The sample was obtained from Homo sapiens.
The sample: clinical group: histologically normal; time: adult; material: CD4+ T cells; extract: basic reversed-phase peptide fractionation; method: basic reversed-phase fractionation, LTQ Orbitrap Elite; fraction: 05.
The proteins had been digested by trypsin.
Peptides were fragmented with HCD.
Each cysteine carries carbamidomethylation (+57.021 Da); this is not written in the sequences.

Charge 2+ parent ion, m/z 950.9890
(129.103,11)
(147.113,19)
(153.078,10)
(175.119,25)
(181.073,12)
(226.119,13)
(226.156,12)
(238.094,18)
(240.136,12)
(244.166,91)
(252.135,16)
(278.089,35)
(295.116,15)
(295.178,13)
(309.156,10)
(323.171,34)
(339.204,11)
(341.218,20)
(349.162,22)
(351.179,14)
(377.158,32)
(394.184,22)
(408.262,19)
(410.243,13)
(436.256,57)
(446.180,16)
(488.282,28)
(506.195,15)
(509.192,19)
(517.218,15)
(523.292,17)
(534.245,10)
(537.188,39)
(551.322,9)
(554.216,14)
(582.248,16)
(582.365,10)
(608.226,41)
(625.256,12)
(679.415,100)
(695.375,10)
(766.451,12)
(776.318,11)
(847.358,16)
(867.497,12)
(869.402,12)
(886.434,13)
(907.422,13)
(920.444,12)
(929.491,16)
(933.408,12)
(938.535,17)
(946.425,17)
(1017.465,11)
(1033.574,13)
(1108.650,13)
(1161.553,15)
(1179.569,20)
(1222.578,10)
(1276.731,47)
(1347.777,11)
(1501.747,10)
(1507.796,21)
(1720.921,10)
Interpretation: (+43.01)-HGGVCAPAAVATSPPGAIPK (prob. 0.99)
Molecular formula: C82H133N25O25S | Calculated monoisotopic mass: 1899.9625 Da | Matched intensity: 51% | Cleavages seen: 14 of 19 | Protein match: Transforming acidic coiled-coil-containing protein 3 (TACC3, Q9Y6A5) | Location: 238-257 | Organism: Homo sapiens | Measured neutral mass: 1899.963 Da | Residues the ladder does not order: P7-A8, A9-V10, P15-I18
Fragment assignments: 129.103 (y1-H2O); 147.113 (y1); 153.078 (a1); 181.073 (b1); 226.119 (internal PGA); 226.156 (y2-H2O); 238.094 (b2); 240.136 (internal APA); 244.166 (y2); 252.135 (internal PPG); 295.116 (b3); 323.171 (internal PPGA); 339.204 (internal PAAV); 394.184 (b4); 410.243 (internal PAAVA); 436.256 (internal PPGAI); 554.216 (b5); 582.365 (y6); 625.256 (b6); 679.415 (y7); 766.451 (y8); 867.497 (y9); 938.535 (y10); 1108.650 (y12); 1222.578 (b13); 1276.731 (y14); 1347.777 (y15); 1507.796 (y16); 1720.921 (y19)